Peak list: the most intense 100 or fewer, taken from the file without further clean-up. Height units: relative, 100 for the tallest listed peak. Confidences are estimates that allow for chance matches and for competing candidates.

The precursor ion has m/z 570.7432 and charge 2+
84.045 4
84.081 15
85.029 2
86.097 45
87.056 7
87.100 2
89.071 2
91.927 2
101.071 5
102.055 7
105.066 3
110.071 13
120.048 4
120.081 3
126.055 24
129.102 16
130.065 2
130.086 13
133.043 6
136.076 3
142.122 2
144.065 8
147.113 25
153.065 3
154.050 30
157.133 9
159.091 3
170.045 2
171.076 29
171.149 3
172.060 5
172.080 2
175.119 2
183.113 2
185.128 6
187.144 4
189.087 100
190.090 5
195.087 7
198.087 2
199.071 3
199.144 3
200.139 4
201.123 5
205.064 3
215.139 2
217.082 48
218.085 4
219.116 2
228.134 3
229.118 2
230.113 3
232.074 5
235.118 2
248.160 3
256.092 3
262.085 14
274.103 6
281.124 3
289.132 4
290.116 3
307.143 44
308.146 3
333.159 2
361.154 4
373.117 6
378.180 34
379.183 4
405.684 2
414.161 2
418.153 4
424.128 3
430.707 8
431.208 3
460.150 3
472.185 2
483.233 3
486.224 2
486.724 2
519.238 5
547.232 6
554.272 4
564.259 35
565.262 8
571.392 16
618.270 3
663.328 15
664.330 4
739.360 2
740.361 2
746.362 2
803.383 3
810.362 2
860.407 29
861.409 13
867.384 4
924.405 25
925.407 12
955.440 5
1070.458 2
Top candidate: SEGGM[Oxidation]VWAC[Carbamidomethyl]K
Posterior probability: 99%
Molecular formula: C47H73N13O16S2
Mass error: -1.9 ppm
Explained intensity: 62%
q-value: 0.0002
Protein: Isocitrate dehydrogenase [NADP] (Cthe_0285, A3DC45)
Location: 259-268
Species: Acetivibrio thermocellus
Annotation: E-18 immonium (84.045) | K-17 immonium (84.081) | E immonium (102.055) | y1-18 (129.102) | y1-17 (130.086) | C(cam) immonium (133.043) | y1 (147.113) | W immonium (159.091) | a2 (189.087) | a2 isotope (190.090) | b2-18 (199.071) | int. GM[Oxidation] (205.064) | b2 (217.082) | b2 isotope (218.085) | int. AC[Carbamidomethyl] (232.074) | b3-18 (256.092) | int. GGM[Oxidation] (262.085) | b3 (274.103) | y2-18 (289.132) | y2-17 (290.116) | y2 (307.143) | y2 isotope (308.146) | y3-17 (361.154) | y3 (378.180) | y3 isotope (379.183) | y6^2 (405.684) | b5-64 (414.161) | int. WAC[Carbamidomethyl] (418.153) | b5-18 (460.150) | y4-17 (547.232) | y4 (564.259) | y4 isotope (565.262) | y5 (663.328) | y5 isotope (664.330) | y6-64 (746.362) | y7-64 (803.383) | y6 (810.362) | y8-64 (860.407) | y8-64 isotope (861.409) | y7 (867.384) | y8 (924.405) | y8 isotope (925.407)

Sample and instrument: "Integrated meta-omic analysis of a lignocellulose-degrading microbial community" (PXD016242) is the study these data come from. Recorded for this sample: organism: SEM1b microbial consortium (Ruminiclostridium thermocellum, Coprothermobacter proteolyticus, Methanothermobacter thermautotrophicus and others); material: cells from culture; medium: spruce cellulose medium; time: 13 h. The proteins underwent trypsin digestion. Instrument = Q Exactive; fragmentation = HCD.